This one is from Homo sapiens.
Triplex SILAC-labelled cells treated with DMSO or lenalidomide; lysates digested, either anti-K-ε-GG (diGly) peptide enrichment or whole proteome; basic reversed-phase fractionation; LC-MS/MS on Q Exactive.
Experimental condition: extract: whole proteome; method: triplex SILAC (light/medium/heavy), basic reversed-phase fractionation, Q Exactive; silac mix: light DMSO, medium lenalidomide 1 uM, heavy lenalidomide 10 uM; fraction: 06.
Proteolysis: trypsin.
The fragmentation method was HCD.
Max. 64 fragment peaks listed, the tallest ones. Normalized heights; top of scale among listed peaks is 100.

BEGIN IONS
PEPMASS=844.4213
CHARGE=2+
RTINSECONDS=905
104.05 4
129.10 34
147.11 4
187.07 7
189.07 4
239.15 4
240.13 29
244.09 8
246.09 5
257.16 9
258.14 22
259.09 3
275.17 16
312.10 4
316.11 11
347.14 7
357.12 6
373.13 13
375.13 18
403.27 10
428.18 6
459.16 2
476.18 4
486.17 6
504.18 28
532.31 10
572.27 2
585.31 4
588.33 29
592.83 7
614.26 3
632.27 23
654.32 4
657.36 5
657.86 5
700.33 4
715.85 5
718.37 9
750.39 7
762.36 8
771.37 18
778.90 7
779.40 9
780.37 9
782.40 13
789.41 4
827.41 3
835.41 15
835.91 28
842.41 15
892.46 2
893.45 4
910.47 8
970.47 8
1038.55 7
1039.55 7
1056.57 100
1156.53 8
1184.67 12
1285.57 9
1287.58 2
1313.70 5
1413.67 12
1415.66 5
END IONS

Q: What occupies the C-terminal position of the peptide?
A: K = lysine.

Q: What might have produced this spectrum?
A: MGGEEKPIGAGEEKQK, 99%

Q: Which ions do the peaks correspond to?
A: y1 (147.11), y2 (275.17), y3 (403.27), y4 (532.31), y6 (718.37), y7 (789.41), y10 (1056.57), y11 (1184.67), y11²⁺ (592.83), y12 (1313.70), y12²⁺ (657.36), y14²⁺ (750.39), y15²⁺ (778.90), b2 (189.07), b3 (246.09), b4 (375.13), b5 (504.18), b6 (632.27), b8 (842.41), b10 (970.47), b12 (1156.53), b13 (1285.57), b14 (1413.67), b15²⁺ (771.37), y1-H2O (129.10), y2-H2O (257.16), y2-NH3 (258.14), y10-H2O (1038.55), y10-NH3 (1039.55), b4-H2O (357.12), b5-H2O (486.17), b6-H2O (614.26), b15-H2O²⁺ (762.36), a4 (347.14), a5 (476.18), prec-H2O²⁺ (835.41), prec-NH3²⁺ (835.91), int GE (187.07), int GGE (244.09), int EE (259.09), int GEE (316.11), int GGEE (373.13), imm M (104.05), y12²⁺ iso1 (657.86), y15²⁺ iso1 (779.40)